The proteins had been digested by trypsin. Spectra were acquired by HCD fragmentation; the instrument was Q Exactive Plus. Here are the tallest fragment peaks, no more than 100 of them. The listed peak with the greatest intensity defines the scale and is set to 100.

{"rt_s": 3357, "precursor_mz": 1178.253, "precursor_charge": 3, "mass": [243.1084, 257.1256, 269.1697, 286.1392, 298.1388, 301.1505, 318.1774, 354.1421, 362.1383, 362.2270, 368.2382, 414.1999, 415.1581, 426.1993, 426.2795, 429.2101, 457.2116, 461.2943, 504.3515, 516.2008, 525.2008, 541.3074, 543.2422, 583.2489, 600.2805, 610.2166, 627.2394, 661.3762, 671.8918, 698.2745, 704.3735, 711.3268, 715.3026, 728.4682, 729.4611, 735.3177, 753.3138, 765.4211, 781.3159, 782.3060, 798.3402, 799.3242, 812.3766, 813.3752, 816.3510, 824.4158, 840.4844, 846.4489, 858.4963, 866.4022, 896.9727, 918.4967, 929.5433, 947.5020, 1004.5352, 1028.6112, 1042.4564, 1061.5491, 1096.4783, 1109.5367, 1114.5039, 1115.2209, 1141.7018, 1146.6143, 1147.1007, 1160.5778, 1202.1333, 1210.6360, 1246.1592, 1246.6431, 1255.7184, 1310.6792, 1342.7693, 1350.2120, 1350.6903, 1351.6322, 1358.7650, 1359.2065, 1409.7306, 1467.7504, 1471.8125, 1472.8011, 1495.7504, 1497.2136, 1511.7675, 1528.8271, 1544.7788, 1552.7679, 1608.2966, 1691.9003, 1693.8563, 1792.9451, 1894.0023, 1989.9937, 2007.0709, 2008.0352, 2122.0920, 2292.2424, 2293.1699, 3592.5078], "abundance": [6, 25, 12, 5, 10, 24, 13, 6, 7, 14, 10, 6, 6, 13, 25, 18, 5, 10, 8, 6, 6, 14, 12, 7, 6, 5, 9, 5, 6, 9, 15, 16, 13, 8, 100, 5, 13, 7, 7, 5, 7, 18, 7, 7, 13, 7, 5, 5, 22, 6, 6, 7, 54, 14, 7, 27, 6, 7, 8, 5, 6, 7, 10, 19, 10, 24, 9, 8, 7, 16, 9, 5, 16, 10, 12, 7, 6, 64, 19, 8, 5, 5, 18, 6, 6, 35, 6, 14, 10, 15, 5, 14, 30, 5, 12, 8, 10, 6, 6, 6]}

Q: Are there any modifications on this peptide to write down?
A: Yes, a heavy SILAC label on K30 and a heavy SILAC label on K33.

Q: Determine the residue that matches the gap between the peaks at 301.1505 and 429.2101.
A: They sit 128.0596 apart, and that matches glutamine (Q) (residue mass 128.0586).

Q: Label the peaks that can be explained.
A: 269.17 y2 +NK(+8), 368.24 y3 +V, 504.35 y4 +K(+8), 729.46 y6 +PQ, 858.50 y7 +E, 929.54 y8 +A, 1028.61 y9 +V, 1141.70 y10 +L, 1255.72 y11 +N, 1342.77 y12 +S, 671.89 y12(2+), 1471.81 y13 +E, 1528.83 y14 +G, 1691.90 y15 +Y, 846.45 y15(2+), 1792.95 y16 +T, 896.97 y16(2+), 1894.00 y17 +T, 947.50 y17(2+), 2007.07 y18 +I, 2122.09 y19 +D, 1061.55 y19(2+), 2292.24 y21 +GL, 1146.61 y21(2+), 1210.64 y22(2+) +Q, 1246.16 y23(2+) +A, 1310.68 y24(2+) +E, 1359.21 y25(2+) +P, 1409.73 y26(2+) +T, 1495.75 y28(2+) +GD, 1552.77 y29(2+) +N, 301.15 b3 +TAQ, 429.21 b4 +Q, 543.24 b5 +N, 600.28 b6 +G, 715.30 b7 +D, 816.35 b8 +T, 1042.46 b10 +PE, 840.48 y7-18, 1202.13 y22-17(2+), 1350.21 y25-18(2+), 1350.69 y25-17(2+), 1608.30 y30-17(2+), 583.25 b6-17, 698.27 b7-17, 798.34 b8-18, 799.32 b8-17, 243.11 int(QN), 257.13 int(QQ), 286.14 int(GLD), 298.14 int(PEA), 362.23 int(PQK(+8)), 414.20 int(QGLD), 415.16 int(QNGD), 426.20 int(PEAQ), 461.29 int(PQK(+8)V)

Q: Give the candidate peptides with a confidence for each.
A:
  TAQQNGDTPEAQGLDITTYGESNLVAEPQK(+8)VNK(+8) (99%)

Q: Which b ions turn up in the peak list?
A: b3, b4, b5, b6, b7, b8 and b10.

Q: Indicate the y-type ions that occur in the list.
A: y2, y3, y4, y6, y7, y8, y9, y10, y11, y12, y13, y14, y15, y16, y17, y18, y19, y21, y22, y23, y24, y25, y26, y28 and y29.